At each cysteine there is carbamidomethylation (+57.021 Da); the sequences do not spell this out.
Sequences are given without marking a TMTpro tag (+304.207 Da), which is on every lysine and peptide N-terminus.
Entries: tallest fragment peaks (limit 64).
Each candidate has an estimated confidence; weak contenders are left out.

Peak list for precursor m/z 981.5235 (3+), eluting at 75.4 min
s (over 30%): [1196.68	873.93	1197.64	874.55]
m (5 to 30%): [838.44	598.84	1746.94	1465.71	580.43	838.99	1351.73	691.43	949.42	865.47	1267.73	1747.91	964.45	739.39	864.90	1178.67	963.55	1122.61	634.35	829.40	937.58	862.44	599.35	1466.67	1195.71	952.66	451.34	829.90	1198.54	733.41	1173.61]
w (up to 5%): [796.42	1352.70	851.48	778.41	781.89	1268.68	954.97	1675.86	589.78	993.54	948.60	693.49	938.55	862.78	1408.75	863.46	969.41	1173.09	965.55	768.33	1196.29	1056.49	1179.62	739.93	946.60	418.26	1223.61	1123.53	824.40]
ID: LSSVSSQETQGGPLAPM[Oxidation]TGTIEK
Match confidence: very high
Modifications: oxidation on M17 | Formula: C113[13C]14H214N28[15N]4O44S | Precursor mass error: -2.6 ppm | Source protein: Methylcrotonoyl-CoA carboxylase subunit alpha, mitochondrial (MCCC1, Q96RQ3) | Location: 637-659 | Organism: Homo sapiens | Neutral mass: 2941.549 Da | Residues whose order the peaks leave open: S2-V4, P16-M17, T18-T20
Fragment matches: y(1) 451.34; y(2) 580.43; y(3) 693.49; y(6) 952.66; y(8) 1196.68; y(8) 2+ 598.84; y(9) 1267.73; y(9) 2+ 634.35; y(11) 2+ 739.39; y(13) 2+ 796.42; b(1) 418.26; b(4) 691.43; b(5) 778.41; b(6) 865.47; b(7) 993.54; b(8) 1122.61; b(9) 1223.61; b(10) 1351.73; b(11) 1408.75; b(12) 1465.71; b(12) 2+ 733.41; b(13) 2+ 781.89; b(14) 1675.86; b(14) 2+ 838.44; b(15) 1746.94; b(15) 2+ 873.93; y(8)-H2O 1178.67; b(15)-H2O 2+ 864.90; b(21)-H2O 2+ 1173.09; a(9) 1195.71; b(8) isotope 1123.53; y(8) isotope 1197.64; y(9) isotope 1268.68; b(10) isotope 1352.70; b(12) isotope 1466.67; b(15) isotope 1747.91

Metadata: The sample was taken from Homo sapiens. The sample: strain: Ramos; material: cells; extract: streptavidin enrichment of probe-labelled proteins (protein-directed ABPP); method: TMT multiplex, MS3, Orbitrap; multiplexed conditions: DMSO or competitors FWG-1A, FWG-1B, FWG-2A, FWG-2B (50 µM, 3 h) followed by alkyne probes FWG-3A, FWG-3B, FWG-4A, FWG-4B (10 µM, 1 h); fraction: 07. The digestion used trypsin. Fragment ions were generated by CID. MS2 resolution: low (0.5 m/z tolerance).